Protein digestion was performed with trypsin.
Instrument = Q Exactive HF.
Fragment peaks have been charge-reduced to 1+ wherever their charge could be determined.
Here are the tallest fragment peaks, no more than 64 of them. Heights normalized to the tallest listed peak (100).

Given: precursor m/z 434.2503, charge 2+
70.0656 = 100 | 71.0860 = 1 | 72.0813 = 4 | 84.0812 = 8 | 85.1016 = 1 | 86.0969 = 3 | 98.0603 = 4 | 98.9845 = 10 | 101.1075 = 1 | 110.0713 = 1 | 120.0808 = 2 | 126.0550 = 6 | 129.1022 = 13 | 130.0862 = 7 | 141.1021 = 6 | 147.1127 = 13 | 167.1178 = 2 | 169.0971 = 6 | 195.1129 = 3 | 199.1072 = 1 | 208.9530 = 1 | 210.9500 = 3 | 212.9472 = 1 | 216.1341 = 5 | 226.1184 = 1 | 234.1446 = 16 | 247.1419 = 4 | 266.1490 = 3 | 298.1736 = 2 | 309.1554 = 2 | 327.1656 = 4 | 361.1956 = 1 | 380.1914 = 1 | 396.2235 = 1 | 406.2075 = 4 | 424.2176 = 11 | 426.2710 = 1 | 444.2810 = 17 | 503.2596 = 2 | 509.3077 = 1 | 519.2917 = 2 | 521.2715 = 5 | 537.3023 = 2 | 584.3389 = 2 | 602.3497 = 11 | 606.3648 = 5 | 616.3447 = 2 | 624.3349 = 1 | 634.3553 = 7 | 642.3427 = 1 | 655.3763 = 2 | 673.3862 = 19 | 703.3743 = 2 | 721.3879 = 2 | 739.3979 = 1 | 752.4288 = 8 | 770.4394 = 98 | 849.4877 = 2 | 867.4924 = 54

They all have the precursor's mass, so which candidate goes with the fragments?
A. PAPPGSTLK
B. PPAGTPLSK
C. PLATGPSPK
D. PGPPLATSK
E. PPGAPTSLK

B. Matches (b and y ions) = 6 for A, 12 for B, 5 for C, 5 for D and 6 for E.

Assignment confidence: 99%
Peak identities: 70.0656 = imm P | 84.0812 = imm K-NH3 | 86.0969 = imm L/I | 101.1075 = imm K | 129.1022 = y1-H2O | 130.0862 = y1-NH3 | 141.1021 = int PA-CO | 147.1127 = y1 | 167.1178 = a2 | 169.0971 = int PA | 195.1129 = b2 | 199.1072 = int TP | 216.1341 = y2-H2O | 226.1184 = int PAG | 234.1446 = y2 | 266.1490 = b3 | 298.1736 = int PLS | 327.1656 = int PAGT | 396.2235 = a5 | 406.2075 = b5-H2O | 424.2176 = b5 | 426.2710 = y4-H2O | 444.2810 = y4 | 503.2596 = b6-H2O | 521.2715 = b6 | 537.3023 = int PAGTPL | 584.3389 = y6-H2O | 602.3497 = y6 | 606.3648 = a7 | 616.3447 = b7-H2O | 634.3553 = b7 | 655.3763 = y7-H2O | 673.3862 = y7 | 703.3743 = b8-H2O | 721.3879 = b8 | 752.4288 = y8-H2O | 770.4394 = y8 | 867.4924 = precursor